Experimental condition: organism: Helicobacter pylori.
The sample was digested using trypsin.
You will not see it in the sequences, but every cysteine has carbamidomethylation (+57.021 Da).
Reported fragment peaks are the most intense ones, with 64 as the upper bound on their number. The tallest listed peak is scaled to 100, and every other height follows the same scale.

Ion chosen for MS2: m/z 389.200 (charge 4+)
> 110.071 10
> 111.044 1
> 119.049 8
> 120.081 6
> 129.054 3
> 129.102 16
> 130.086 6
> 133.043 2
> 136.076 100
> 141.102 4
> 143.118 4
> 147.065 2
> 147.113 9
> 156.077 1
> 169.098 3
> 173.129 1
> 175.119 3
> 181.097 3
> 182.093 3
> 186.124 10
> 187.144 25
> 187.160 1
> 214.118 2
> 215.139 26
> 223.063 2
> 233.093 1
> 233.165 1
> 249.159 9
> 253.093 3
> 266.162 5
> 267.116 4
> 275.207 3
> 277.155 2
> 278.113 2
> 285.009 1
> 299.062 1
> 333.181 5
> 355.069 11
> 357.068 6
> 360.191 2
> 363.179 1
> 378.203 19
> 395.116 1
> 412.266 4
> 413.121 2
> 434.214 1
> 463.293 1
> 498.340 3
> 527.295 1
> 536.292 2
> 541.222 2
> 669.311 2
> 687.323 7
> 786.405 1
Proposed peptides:
1. TLYIYNVCDHKK [confident]
Chemical formula: C70H108N18O20S
Share of listed intensity explained: 75%
Bond coverage: 7 of 11
Fragment matches:
> 110.071 10 "imm. H"
> 111.044 1 "unknown"
> 119.049 8 "unknown"
> 120.081 6 "unknown"
> 129.054 3 "unknown"
> 129.102 16 "y1-H2O"
> 130.086 6 "y1-NH3"
> 133.043 2 "imm. C(cam)"
> 136.076 100 "imm. Y"
> 141.102 4 "unknown"
> 143.118 4 "unknown"
> 147.065 2 "unknown"
> 147.113 9 "y1"
> 156.077 1 "unknown"
> 169.098 3 "unknown"
> 173.129 1 "unknown"
> 175.119 3 "unknown"
> 181.097 3 "unknown"
> 182.093 3 "unknown"
> 186.124 10 "int(NV-CO)"
> 187.144 25 "a2"
> 187.160 1 "unknown"
> 214.118 2 "int(NV)"
> 215.139 26 "b2"
> 223.063 2 "unknown"
> 233.093 1 "unknown"
> 233.165 1 "unknown"
> 249.159 9 "int(LY-CO)"
> 253.093 3 "int(DH)"
> 266.162 5 "int(HK)"
> 267.116 4 "unknown"
> 275.207 3 "y2"
> 277.155 2 "int(LY)"
> 278.113 2 "int(YN)"
> 285.009 1 "unknown"
> 299.062 1 "unknown"
> 333.181 5 "unknown"
> 355.069 11 "unknown"
> 357.068 6 "unknown"
> 360.191 2 "b3-H2O"
> 363.179 1 "unknown"
> 378.203 19 "b3"
> 395.116 1 "unknown"
> 412.266 4 "y3"
> 413.121 2 "int(CDH)"
> 434.214 1 "unknown"
> 463.293 1 "unknown"
> 498.340 3 "unknown"
> 527.295 1 "y4"
> 536.292 2 "unknown"
> 541.222 2 "int(CDHK)"
> 669.311 2 "y5-H2O"
> 687.323 7 "y5"
> 786.405 1 "unknown"